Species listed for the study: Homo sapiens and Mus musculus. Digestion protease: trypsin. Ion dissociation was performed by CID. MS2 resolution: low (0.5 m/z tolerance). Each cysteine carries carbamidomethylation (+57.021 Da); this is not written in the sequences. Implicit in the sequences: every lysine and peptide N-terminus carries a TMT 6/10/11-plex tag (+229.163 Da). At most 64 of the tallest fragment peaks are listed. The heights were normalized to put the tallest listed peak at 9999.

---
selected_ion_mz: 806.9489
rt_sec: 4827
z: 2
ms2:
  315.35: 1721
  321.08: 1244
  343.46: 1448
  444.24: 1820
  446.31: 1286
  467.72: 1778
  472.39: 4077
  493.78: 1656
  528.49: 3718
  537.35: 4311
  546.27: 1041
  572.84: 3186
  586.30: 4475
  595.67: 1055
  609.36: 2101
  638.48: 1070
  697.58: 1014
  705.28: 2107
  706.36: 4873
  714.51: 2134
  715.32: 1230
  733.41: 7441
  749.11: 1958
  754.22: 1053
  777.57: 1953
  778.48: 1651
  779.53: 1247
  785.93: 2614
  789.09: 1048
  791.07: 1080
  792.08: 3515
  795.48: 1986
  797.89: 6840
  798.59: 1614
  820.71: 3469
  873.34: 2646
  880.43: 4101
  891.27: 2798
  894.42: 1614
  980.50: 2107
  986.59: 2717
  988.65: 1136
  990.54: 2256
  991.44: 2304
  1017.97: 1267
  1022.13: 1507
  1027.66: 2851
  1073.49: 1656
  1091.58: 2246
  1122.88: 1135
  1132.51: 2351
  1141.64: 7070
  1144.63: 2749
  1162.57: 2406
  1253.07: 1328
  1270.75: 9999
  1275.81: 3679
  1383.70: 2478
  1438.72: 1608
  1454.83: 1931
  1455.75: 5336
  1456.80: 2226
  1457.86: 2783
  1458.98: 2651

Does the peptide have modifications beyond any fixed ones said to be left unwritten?
No.

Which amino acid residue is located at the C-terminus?
It is arginine (R).

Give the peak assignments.
mz,ion
609.36,y5
880.43,y8 +ASL
1027.66,y9 +F
1141.64,y10 +N
1270.75,y11 +E
343.46,b1 +L
472.39,b2 +E
586.30,b3 +N
733.41,b4 +F
1091.58,b8
1162.57,b9 +A
1275.81,b10 +L
1438.72,b11 +Y
321.08,y2-NH3
873.34,b6-H2O
986.59,b7-H2O
1073.49,b8-H2O
1144.63,b9-H2O
315.35,a1
444.24,a2
705.28,a4 or y6-NH3
797.89,prec-H2O²⁺

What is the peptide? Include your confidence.
LENFASLSALYR
Estimated confidence: almost certain

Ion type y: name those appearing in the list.
y5, y8, y9, y10 and y11.

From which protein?
Acyl-coenzyme A diphosphatase NUDT19 (Nudt19, P11930, Mus musculus), residues 246 to 257.